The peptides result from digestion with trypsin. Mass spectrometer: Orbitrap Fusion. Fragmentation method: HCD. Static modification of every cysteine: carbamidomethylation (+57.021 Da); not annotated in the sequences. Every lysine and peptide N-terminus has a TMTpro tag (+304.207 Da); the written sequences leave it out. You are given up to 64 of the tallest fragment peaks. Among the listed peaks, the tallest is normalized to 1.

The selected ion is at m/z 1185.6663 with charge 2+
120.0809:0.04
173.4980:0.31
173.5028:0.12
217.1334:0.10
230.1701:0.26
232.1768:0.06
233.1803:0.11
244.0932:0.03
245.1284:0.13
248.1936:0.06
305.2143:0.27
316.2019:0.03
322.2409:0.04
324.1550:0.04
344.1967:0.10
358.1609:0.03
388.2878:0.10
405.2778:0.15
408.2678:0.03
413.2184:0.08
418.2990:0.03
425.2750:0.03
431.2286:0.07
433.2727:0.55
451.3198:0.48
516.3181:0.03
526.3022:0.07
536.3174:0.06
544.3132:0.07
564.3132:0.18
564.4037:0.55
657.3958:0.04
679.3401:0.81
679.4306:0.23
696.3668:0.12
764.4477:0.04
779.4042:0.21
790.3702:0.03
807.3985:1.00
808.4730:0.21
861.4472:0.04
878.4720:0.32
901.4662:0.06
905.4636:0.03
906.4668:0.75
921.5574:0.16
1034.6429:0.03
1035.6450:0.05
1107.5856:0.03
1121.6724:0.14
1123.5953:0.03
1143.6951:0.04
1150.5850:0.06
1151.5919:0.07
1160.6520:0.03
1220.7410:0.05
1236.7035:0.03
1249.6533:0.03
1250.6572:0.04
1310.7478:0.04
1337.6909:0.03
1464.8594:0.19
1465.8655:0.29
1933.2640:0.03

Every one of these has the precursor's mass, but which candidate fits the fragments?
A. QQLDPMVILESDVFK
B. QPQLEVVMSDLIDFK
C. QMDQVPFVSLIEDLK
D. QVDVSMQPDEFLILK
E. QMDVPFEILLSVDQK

Choice C (QMDQVPFVSLIEDLK).

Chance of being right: 99%
Fragment matches:
| m/z | ion |
|---|---|
| 451.3198 | y(1) |
| 564.4037 | y(2) |
| 679.4306 | y(3) |
| 808.4730 | y(4) |
| 921.5574 | y(5) |
| 1034.6429 | y(6) |
| 1121.6724 | y(7) |
| 1220.7410 | y(8) |
| 1464.8594 | y(10) |
| 433.2727 | b(1) |
| 564.3132 | b(2) |
| 679.3401 | b(3) |
| 807.3985 | b(4) |
| 906.4668 | b(5) |
| 1150.5850 | b(7) |
| 1249.6533 | b(8) |
| 790.3702 | b(4)-NH3 |
| 405.2778 | a(1) |
| 536.3174 | a(2) |
| 779.4042 | a(4) |
| 878.4720 | a(5) |
| 217.1334 | int. PF-CO |
| 244.0932 | int. DQ |
| 245.1284 | int. PF |
| 344.1967 | int. VPF |
| 358.1609 | int. IED |
| 431.2286 | int. PFVS |
| 544.3132 | int. PFVSL |
| 657.3958 | int. PFVSLI |
| 120.0809 | F immonium |
| 305.2143 | cleaved tag |
| 1151.5919 | b(7) M+1 |
| 1250.6572 | b(8) M+1 |
| 1465.8655 | y(10) M+1 |